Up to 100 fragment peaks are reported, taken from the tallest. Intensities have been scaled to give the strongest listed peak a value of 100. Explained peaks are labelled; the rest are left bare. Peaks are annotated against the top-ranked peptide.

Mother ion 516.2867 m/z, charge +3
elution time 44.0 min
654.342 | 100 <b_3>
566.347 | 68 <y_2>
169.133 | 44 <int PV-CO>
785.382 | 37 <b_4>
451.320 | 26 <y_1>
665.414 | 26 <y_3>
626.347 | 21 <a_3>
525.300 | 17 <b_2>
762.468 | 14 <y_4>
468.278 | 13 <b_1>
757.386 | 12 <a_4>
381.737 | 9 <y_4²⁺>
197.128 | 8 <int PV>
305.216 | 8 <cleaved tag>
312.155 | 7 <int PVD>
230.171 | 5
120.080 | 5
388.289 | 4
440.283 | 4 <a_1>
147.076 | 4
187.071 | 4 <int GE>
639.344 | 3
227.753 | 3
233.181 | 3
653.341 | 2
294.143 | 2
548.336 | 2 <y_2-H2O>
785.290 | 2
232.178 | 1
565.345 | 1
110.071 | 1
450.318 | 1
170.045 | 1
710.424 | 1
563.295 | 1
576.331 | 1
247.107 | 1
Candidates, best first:
  (tmtpro)-YGEMPVDK(tmtpro) [0.99]
Formula: C57[13C]14H113N11[15N]4O20S
Calculated monoisotopic mass: 1545.8358 Da
Mass error: +1.6 ppm
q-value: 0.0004
Protein match: Scaffold protein ILK (ILK, Q13418)
Species: Homo sapiens
Observed mass: 1545.838 Da

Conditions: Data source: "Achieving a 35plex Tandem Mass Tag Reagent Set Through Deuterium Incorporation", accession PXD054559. Taxon: Homo sapiens. The sample: material: cells. Digestion enzyme: trypsin. Peptide fragmentation: HCD.